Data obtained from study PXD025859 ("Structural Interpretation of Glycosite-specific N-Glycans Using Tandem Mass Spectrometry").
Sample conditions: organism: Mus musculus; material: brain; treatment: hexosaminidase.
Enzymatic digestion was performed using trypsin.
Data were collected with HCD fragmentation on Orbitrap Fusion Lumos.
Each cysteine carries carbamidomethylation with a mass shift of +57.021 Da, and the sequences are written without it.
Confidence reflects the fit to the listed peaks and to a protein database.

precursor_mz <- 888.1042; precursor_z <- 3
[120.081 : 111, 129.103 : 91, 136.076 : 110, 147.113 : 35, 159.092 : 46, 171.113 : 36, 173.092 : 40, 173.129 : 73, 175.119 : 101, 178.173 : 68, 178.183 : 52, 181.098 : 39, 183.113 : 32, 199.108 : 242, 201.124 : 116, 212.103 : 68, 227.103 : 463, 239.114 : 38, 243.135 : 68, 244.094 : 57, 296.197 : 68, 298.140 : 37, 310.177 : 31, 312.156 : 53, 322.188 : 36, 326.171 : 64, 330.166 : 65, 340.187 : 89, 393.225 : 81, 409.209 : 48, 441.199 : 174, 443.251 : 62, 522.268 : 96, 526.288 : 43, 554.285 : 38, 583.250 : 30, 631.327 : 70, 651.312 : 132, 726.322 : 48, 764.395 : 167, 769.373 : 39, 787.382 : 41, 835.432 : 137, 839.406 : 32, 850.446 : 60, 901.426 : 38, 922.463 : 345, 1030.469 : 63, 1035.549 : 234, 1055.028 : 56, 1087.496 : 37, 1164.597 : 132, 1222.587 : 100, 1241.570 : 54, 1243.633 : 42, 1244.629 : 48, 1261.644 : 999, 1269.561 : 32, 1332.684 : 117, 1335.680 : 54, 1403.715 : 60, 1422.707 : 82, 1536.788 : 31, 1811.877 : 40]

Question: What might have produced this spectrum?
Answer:
#1 LSLESEGANEGATAAPELSALEEAFR - 0.98

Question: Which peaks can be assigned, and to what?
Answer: imm F = 120.081 | int AT = 173.092 | a2 = 173.129 | y1 = 175.119 | b2-H2O = 183.113 | int PE-CO = 199.108 | b2 = 201.124 | int PE = 227.103 | int LE = 243.135 | int NE = 244.094 | b3-H2O = 296.197 | int APE = 298.140 | int SLE-H2O = 312.156 | y2 = 322.188 | int SLE = 330.166 | int PEL = 340.187 | y3 = 393.225 | b4 = 443.251 | y4 = 522.268 | y11++ = 631.327 | y5 = 651.312 | y6 = 764.395 | b8-H2O = 769.373 | b8 = 787.382 | y7 = 835.432 | b9 = 901.426 | y8 = 922.463 | b10 = 1030.469 | y9 = 1035.549 | b11 = 1087.496 | y10 = 1164.597 | y24-H2O++ = 1222.587 | b13-H2O = 1241.570 | y11-H2O = 1243.633 | y11-NH3 = 1244.629 | y11 = 1261.644 | y12 = 1332.684 | y13 = 1403.715

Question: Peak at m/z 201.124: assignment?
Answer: Peak m/z 201.124 -> b2: the first 2 residues (LS), charge 1+.

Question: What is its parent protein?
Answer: Tubulin polymerization-promoting protein (Tppp, Q7TQD2, Mus musculus), residues 30 to 55.

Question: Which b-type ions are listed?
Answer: b2, b4, b8, b9, b10 and b11.

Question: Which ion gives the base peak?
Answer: It is y11 at m/z 1261.644: the last 11 residues (PELSALEEAFR), charge 1+.